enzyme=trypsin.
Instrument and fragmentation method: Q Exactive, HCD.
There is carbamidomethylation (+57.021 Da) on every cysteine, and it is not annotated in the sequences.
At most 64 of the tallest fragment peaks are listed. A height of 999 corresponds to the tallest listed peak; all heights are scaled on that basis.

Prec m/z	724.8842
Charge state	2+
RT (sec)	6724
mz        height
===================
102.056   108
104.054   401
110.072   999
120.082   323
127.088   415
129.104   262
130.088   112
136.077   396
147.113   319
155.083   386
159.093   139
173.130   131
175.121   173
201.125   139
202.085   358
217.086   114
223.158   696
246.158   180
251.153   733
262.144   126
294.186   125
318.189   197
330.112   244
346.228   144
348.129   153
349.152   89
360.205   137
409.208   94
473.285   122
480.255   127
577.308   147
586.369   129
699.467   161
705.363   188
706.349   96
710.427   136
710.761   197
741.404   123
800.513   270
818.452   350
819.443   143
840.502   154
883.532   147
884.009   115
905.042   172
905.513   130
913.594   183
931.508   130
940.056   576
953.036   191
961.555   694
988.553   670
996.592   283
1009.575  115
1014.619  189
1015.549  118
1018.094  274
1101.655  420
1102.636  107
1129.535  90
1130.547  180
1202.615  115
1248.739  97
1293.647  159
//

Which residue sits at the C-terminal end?
Arginine, written R.

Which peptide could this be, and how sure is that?
1) DTMLGLLQSDLSR (prob. 99%)

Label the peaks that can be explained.
imm(M) (104.05) | y1 (175.12) | b2 (217.09) | b3-H2O (330.11) | b3 (348.13) | y5 (577.31) | y6 (705.36) | y7 (818.45) | y9 (988.55) | y10 (1101.66)

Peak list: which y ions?
y1, y5, y6, y7, y9 and y10.

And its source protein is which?
Transforming growth factor beta-1-induced transcript 1 protein (TGFB1I1, O43294), residues 205 to 217.